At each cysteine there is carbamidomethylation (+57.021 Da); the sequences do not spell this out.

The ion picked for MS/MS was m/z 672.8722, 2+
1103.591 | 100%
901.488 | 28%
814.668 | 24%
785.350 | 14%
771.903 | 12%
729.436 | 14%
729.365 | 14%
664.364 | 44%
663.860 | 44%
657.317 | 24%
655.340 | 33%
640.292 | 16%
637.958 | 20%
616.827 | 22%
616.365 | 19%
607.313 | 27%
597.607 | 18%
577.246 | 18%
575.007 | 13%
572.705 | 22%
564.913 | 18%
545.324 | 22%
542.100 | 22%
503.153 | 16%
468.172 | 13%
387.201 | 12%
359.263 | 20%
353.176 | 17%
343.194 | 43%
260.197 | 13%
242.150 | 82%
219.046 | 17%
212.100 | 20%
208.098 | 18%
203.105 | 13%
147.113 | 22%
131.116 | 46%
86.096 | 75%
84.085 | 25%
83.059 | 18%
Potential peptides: {"IQTTGDLAADVLK": "very strong"}
Theoretical neutral mass: 1343.7296 Da; Precursor mass error: +0.1 ppm; Matched intensity: 54%; Backbone bonds with an ion: 9 of 12; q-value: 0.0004; Measured neutral mass: 1343.730 Da; Order not fixed by the main ion series: I1-Q2, G5-D6, A9-D10
Assignments:
imm(L/I)	86.096
y(1)	147.113
b(2)	242.150
y(2)	260.197
b(3)	343.194
y(3)	359.263
y(5)	545.324
y(12)-H2O++	607.313
y(6)	616.365
parent-H2O++	663.860
parent-NH3++	664.364
b(7)	729.365
y(7)	729.436
y(9)	901.488
y(11)	1103.591

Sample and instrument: The biological source of the sample is Morus alba. Experimental condition: material: suspension culture cells; extract: total protein, phenol extraction, tryptic digest. The proteins were cleaved with trypsin. Acquisition: CID on 6550 iFunnel Q-TOF LC/MS.